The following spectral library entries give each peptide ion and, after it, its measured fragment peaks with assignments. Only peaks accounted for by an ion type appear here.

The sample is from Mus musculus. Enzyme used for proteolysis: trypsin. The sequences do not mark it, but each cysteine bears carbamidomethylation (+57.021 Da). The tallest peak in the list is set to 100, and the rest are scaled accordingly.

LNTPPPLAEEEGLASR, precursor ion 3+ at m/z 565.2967
1171.59|13.4 y11
961.46|29.9 y9
890.42|25.6 y8
872.41|9.7 y8-18
804.46|7.6 b8
787.44|8.0 b8-17
786.45|12.2 b8-18
761.38|49.3 y7
743.36|12.3 y7-18
733.41|10.1 b7
716.40|10.2 b7-17
715.41|14.9 b7-18
683.36|9.6 y13^2
634.83|28.2 y12^2
632.34|73.8 y6
614.33|11.6 y6-18
605.33|10.8 internal PPPLAE
586.30|7.8 y11^2
523.29|22.1 b5
503.29|100.0 y5
476.29|11.0 internal PPPLA
446.27|15.1 y4
405.25|15.4 internal PPPL
333.19|53.7 y3
329.18|14.7 b3
262.15|30.2 y2
259.09|11.6 internal EE
245.12|9.7 y2-17
241.08|16.0 internal EE-18
228.13|29.9 b2
216.10|8.5 internal NT
211.14|7.3 internal PL
211.11|9.6 b2-17
201.09|17.1 internal AE
195.11|8.3 internal PP
183.15|12.9 internal PL-28
175.12|35.8 y1
173.09|10.2 internal AE-28
171.11|10.2 internal GL
158.09|11.3 y1-17
143.12|10.5 internal GL-28
102.06|47.7 immonium E
Estimated probability: 0.99